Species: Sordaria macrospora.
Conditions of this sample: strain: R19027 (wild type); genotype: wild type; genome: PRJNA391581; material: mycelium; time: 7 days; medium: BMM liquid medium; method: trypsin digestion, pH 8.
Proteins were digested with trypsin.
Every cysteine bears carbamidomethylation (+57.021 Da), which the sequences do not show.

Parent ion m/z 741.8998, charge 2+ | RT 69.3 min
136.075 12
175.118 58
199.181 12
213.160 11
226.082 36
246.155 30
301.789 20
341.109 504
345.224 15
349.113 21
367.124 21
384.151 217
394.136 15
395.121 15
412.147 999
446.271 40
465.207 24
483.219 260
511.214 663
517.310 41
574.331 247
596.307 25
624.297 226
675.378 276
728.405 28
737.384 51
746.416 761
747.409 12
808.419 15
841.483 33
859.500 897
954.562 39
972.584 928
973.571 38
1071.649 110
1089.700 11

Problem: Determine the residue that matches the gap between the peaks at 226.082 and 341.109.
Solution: With a residue mass of 115.027, aspartate (D) matches the gap of 115.027.

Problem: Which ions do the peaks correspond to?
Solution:
175.118: y(1) +R
246.155: y(2) +A
345.224: y(3) +V
446.271: y(4) +T
517.310: y(5) +A
574.331: y(6) +G
675.378: y(7) +T
746.416: y(8) +A
859.500: y(9) +I
972.584: y(10) +I
1071.649: y(11) +V
226.082: b(2) +(-17.03)-QN
341.109: b(3) +D
412.147: b(4) +A
511.214: b(5) +V
624.297: b(6) +I
737.384: b(7) +I
808.419: b(8) +A
728.405: y(8)-H2O
841.483: y(9)-H2O
394.136: b(4)-H2O
395.121: b(4)-NH3
384.151: a(4)
483.219: a(5)
596.307: a(6)
213.160: internal-VI

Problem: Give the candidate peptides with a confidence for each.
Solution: (-17.03)-QNDAVIIATGATVAR
Assignment confidence: 99%